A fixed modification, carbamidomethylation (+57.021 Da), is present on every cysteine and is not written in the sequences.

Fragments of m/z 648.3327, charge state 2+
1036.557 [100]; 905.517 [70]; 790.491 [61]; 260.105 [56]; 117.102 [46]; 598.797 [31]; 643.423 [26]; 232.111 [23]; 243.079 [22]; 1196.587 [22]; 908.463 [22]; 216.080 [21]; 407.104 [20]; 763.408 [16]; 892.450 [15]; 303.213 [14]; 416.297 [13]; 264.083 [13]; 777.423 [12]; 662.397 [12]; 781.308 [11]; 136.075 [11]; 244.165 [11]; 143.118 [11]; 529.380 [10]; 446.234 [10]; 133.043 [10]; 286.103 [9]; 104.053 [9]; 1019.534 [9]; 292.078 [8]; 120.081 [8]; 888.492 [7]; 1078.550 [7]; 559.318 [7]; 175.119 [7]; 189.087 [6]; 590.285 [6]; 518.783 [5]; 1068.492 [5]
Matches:
1. VCMDFNIIRK, very strong, 99%
Backbone bonds with an ion: 8 of 9; Source protein: Isoleucine--tRNA ligase, cytoplasmic (IARS1, P41252); Order not fixed by the main ion series: R9-K10
Peak assignments: 303.213 y2 | 416.297 y3 | 529.380 y4 | 643.423 y5 | 790.491 y6 | 905.517 y7 | 1036.557 y8 | 518.783 y8(2+) | 1196.587 y9 | 598.797 y9(2+) | 260.105 b2 | 888.492 y7-17 | 1019.534 y8-17 | 590.285 y9-17(2+) | 232.111 a2 | 264.083 int CM-28 | 292.078 int CM | 407.104 int CMD | 104.053 imm. M | 120.081 imm. F | 133.043 imm. C(cam)

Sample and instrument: The sample under study is from Homo sapiens. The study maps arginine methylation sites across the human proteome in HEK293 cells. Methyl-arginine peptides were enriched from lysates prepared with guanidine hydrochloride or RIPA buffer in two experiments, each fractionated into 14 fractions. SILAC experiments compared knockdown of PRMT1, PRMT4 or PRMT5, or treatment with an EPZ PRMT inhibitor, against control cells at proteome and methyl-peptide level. The sample: strain: HEK293; material: cells; extract: total proteome; method: SILAC labelling; fraction: 04. Peptides were produced with trypsin as the protease. Fragmentation | HCD.